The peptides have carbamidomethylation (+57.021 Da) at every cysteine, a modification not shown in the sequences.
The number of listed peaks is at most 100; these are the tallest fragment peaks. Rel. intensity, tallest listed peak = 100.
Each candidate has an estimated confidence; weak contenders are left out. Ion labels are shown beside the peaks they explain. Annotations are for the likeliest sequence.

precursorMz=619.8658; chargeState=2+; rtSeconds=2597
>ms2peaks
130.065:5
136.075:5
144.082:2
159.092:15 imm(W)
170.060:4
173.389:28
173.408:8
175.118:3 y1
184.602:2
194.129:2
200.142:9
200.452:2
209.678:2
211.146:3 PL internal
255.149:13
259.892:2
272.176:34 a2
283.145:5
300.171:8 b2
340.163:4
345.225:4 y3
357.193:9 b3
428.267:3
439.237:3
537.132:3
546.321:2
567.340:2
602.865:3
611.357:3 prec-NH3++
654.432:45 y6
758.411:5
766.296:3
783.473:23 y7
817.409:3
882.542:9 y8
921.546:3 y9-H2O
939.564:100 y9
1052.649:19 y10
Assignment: WLGVEPLVLGR
Probability: 99%
Modifications: none; Chemical formula: C59H95N15O14; Monoisotopic mass: 1237.7183 Da; Bonds covered: 7 of 10; From protein: Type III pantothenate kinase (coaX, A0A0D8FUN5); Position in protein: 94-104; Taxon: Ferrimicrobium acidiphilum; Precursor neutral mass: 1237.717 Da; Residues the ladder does not order: P6-V8, L9-G10

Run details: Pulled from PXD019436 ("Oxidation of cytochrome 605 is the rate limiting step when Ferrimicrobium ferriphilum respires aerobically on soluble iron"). Species of origin: Ferrimicrobium acidiphilum DSM 19497. Protease: trypsin. Instrument and fragmentation method: Orbitrap Fusion, HCD.